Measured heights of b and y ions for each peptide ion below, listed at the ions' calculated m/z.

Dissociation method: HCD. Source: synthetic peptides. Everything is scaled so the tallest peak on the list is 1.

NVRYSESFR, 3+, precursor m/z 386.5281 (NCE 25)
• 788.357,0.043 [y6]
• 749.358,0.024 [b6]
• 625.294,0.083 [y5]
• 620.315,0.056 [b5]
• 538.262,0.326 [y4]
• 533.283,0.043 [b4]
• 522.267,0.534 [y8++]
• 472.733,1.000 [y7++]
• 409.219,0.989 [y3]
• 394.682,0.007 [y6++]
• 375.182,0.026 [b6++]
• 370.220,0.050 [b3]
• 322.187,0.240 [y2]
• 313.151,0.006 [y5++]
• 310.661,0.008 [b5++]
• 269.635,0.004 [y4++]
• 267.145,0.027 [b4++]
• 214.119,0.042 [b2]
• 205.113,0.095 [y3++]
• 185.614,0.009 [b3++]
• 175.119,0.160 [y1]
• 161.597,0.005 [y2++]

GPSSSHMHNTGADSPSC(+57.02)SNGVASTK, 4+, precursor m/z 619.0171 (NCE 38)
• 1010.457,0.154 [y10]
• 935.379,0.211 [b9]
• 923.425,0.278 [y9]
• 821.336,0.298 [b8]
• 763.394,0.470 [y8]
• 684.277,0.732 [b7]
• 683.776,1.000 [b14++]
• 676.362,0.294 [y7]
• 640.260,0.766 [b13++]
• 582.746,0.166 [b12++]
• 562.320,0.512 [y6]
• 547.228,0.294 [b11++]
• 505.298,0.185 [y5]
• 406.230,0.797 [y4]
• 335.193,0.557 [y3]
• 248.160,0.339 [y2]
• 242.114,0.228 [b3]
• 155.081,0.316 [b2]
• 147.113,0.376 [y1]

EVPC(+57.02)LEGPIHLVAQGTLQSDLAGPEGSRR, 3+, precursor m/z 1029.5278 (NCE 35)
• 1429.733,0.417 [y27++]
• 1381.206,0.205 [y26++]
• 1301.191,0.466 [y25++]
• 1245.630,0.415 [b11]
• 1244.649,0.644 [y24++]
• 1180.127,1.000 [y23++]
• 1151.617,0.451 [y22++]
• 1103.090,0.071 [y21++]
• 1057.538,0.040 [y10]
• 1046.548,0.480 [y20++]
• 978.019,0.354 [y19++]
• 942.512,0.342 [y9]
• 921.477,0.813 [y18++]
• 871.943,0.294 [y17++]
• 836.424,0.060 [y16++]
• 829.427,0.072 [y8]
• 772.401,0.089 [b14++]
• 772.395,0.089 [y15++]
• 758.390,0.056 [y7]
• 701.369,0.039 [y6]
• 693.360,0.042 [y13++]
• 636.818,0.046 [y12++]
• 572.789,0.051 [y11++]
• 475.274,0.167 [y4]
• 471.759,0.476 [y9++]
• 415.217,0.097 [y8++]
• 379.699,0.046 [y7++]
• 238.140,0.068 [y4++]
• 229.118,0.136 [b2]
• 175.119,0.256 [y1]